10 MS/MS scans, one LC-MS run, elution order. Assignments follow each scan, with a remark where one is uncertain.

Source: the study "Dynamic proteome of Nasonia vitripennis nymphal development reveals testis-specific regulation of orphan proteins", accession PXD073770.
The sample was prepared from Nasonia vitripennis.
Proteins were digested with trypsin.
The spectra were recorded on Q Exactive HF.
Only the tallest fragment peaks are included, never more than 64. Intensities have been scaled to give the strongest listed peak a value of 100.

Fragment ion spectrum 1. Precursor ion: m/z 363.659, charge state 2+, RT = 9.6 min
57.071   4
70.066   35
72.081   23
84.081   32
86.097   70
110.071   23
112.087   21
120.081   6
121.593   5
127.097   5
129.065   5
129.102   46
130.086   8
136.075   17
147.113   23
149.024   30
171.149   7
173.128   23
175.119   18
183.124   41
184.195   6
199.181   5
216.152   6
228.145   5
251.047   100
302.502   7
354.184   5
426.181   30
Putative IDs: none found
Observed mass: 725.303 Da

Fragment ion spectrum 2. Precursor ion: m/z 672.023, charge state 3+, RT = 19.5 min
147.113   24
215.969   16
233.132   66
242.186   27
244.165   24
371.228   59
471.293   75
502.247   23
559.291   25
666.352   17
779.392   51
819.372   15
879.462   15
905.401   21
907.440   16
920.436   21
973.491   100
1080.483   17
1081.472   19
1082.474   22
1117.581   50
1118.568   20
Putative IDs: unassigned
Observed mass: 2013.047 Da

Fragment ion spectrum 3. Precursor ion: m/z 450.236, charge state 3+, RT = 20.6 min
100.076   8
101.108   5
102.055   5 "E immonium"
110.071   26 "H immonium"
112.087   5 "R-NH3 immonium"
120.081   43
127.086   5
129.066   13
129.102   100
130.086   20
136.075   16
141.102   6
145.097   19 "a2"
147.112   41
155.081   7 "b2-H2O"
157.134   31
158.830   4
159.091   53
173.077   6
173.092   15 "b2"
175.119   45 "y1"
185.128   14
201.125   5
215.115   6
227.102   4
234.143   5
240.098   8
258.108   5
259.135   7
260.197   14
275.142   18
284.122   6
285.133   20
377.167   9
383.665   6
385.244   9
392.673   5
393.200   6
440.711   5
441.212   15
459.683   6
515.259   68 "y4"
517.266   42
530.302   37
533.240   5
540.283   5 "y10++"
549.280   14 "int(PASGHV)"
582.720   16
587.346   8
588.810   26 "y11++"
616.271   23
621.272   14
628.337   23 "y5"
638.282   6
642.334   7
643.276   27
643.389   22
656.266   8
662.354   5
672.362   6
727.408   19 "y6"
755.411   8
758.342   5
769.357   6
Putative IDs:
1) ATPASGHVIPNER (0.90)
Intensity explained: 27%; Observed mass: 1347.686 Da

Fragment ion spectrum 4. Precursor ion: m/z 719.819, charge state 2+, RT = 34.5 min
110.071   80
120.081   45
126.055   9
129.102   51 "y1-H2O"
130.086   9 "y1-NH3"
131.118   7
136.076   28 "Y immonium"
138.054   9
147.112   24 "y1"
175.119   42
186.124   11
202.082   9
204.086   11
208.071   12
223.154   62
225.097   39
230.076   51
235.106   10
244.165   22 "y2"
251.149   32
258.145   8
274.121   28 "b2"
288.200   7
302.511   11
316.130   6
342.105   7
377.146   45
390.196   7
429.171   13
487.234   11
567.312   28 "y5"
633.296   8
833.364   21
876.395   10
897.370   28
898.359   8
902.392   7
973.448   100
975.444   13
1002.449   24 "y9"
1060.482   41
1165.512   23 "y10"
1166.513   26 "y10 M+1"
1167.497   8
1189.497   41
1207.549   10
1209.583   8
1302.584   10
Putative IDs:
1) LC[+57.0215]YTSC[+57.0215]SPPEPK (0.85)
Intensity explained: 23%; Observed mass: 1437.623 Da

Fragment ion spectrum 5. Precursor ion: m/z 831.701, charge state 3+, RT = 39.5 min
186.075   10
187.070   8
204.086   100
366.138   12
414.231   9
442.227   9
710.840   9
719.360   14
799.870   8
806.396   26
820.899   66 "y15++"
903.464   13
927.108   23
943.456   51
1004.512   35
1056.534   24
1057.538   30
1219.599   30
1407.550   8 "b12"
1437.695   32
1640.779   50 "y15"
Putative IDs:
1) NDTFQC[+57.0215]SSGHC[+57.0215]IPAALRC[+57.0215]DGAR (0.25)
Observed mass: 2492.081 Da

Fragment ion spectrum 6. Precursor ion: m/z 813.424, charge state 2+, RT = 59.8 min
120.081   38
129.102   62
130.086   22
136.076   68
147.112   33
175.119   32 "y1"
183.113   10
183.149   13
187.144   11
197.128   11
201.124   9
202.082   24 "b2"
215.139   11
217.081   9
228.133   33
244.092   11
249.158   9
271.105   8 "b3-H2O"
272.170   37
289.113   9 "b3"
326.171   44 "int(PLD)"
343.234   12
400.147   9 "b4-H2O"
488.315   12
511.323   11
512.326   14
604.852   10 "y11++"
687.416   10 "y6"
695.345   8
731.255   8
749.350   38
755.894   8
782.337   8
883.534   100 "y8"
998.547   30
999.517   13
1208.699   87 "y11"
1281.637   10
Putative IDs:
1) SNSEPLDPVTVNVVR (0.90)
Intensity explained: 37%; Observed mass: 1624.833 Da

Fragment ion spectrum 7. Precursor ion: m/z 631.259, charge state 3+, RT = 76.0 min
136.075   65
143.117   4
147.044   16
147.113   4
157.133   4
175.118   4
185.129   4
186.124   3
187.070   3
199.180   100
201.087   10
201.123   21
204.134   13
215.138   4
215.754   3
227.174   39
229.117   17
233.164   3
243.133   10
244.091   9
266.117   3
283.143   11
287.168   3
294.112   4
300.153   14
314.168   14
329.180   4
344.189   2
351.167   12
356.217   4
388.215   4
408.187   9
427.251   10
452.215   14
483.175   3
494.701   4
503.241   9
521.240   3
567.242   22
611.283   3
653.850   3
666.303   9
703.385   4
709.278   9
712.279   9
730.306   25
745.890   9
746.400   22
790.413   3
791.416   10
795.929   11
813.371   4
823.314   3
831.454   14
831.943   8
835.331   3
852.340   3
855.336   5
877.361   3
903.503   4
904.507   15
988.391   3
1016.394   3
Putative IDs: unidentified
Observed mass: 1890.755 Da

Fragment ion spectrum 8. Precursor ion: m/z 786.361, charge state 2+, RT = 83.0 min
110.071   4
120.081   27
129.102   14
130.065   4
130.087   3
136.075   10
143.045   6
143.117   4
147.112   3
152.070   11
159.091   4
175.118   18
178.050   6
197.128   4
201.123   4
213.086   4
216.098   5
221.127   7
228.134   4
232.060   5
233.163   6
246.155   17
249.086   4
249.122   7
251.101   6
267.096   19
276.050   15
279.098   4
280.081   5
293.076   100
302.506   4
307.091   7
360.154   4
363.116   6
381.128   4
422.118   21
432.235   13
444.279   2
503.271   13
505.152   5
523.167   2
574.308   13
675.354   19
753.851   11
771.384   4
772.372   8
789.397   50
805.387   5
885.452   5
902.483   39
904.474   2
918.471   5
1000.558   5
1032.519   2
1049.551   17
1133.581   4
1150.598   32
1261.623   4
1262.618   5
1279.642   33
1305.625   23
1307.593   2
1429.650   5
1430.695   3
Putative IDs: not identified
Observed mass: 1570.707 Da

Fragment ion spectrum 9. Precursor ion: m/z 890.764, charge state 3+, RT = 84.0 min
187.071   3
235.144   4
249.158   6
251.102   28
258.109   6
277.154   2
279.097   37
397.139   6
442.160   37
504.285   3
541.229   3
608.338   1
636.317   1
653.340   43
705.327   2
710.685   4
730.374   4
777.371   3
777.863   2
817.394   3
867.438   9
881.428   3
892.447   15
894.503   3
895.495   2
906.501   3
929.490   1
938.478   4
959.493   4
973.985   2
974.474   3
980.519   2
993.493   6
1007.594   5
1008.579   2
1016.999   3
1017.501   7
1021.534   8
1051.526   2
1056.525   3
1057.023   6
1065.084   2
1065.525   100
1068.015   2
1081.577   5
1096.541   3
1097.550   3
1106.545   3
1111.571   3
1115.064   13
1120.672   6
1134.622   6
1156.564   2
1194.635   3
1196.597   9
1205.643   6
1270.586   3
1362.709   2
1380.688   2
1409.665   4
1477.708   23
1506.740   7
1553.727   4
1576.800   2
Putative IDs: unknown
Observed mass: 2669.270 Da

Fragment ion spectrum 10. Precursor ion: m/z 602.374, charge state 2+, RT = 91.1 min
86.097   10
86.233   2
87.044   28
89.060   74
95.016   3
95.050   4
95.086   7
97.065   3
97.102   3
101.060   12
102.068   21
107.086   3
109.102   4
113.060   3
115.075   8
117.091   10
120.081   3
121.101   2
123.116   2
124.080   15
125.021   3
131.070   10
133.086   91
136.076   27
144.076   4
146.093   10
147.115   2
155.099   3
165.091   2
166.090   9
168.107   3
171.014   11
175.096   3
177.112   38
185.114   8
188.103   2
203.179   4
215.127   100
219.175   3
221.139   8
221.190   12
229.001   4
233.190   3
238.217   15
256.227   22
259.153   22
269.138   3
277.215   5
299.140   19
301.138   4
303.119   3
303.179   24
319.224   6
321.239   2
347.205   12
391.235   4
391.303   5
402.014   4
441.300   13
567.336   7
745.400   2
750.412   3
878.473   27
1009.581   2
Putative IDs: no peptide assigned
Observed mass: 1202.733 Da